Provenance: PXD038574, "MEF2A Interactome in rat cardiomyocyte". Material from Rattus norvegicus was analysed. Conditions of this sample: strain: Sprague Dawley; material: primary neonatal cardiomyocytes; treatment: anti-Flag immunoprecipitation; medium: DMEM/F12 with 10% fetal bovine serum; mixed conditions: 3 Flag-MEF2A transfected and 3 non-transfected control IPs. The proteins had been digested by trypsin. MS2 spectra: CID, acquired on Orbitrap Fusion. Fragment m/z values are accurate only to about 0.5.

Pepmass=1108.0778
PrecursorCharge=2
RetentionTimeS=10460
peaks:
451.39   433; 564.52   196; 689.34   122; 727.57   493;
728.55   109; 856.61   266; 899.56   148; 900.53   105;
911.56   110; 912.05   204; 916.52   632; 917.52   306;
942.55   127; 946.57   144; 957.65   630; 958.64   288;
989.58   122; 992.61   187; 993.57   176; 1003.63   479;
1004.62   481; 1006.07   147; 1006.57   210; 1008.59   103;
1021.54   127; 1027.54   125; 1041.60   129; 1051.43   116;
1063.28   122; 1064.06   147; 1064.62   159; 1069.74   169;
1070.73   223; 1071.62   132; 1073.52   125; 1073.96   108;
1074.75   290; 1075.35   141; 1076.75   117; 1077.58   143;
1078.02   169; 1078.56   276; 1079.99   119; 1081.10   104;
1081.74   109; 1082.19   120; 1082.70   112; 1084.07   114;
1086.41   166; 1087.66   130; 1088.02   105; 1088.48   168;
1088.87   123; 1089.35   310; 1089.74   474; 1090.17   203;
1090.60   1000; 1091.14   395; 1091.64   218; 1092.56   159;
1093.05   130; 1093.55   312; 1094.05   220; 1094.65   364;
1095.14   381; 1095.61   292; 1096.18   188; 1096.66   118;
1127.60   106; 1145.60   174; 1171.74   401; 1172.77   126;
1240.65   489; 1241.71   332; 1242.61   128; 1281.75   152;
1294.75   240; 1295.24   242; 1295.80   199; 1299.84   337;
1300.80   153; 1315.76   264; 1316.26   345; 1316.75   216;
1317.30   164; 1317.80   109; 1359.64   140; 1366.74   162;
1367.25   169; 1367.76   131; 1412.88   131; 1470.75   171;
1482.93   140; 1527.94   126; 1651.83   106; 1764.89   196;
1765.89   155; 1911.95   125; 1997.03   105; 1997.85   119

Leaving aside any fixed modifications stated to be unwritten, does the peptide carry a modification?
Yes - acetylation on the N-terminus and an iTRAQ 8-plex tag on K16.

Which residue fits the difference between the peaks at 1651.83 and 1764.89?
The observed gap, 113.06, agrees with the residue mass of leucine or isoleucine (L/I), 113.08.

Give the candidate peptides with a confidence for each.
[Acetyl]-MELSDANLQTLTEYLK[iTRAQ8plex] (prob. 0.99)

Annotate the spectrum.
451.39: y1, 564.52: y2, 727.57: y3, 856.61: y4, 957.65: y5, 1070.73: y6, 1171.74: y7, 1299.84: y8, 1412.88: y9, 689.34: b6, 916.52: b8, 1145.60: b10, 1359.64: b12, 1651.83: b14, 1764.89: b15, 899.56: b8-NH3, 1027.54: b9-NH3, 1127.60: b10-H2O, 1240.65: b11-H2O, 1470.75: b13-H2O, 728.55: y3 isotope, 900.53: b8-NH3 isotope, 917.52: b8 isotope, 958.64: y5 isotope, 1071.62: y6 isotope, 1172.77: y7 isotope, 1241.71: b11-H2O isotope, 1300.80: y8 isotope, 1765.89: b15 isotope

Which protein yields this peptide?
Exportin-2 (Cse1l, A0ABK0L107), residues 1 to 16.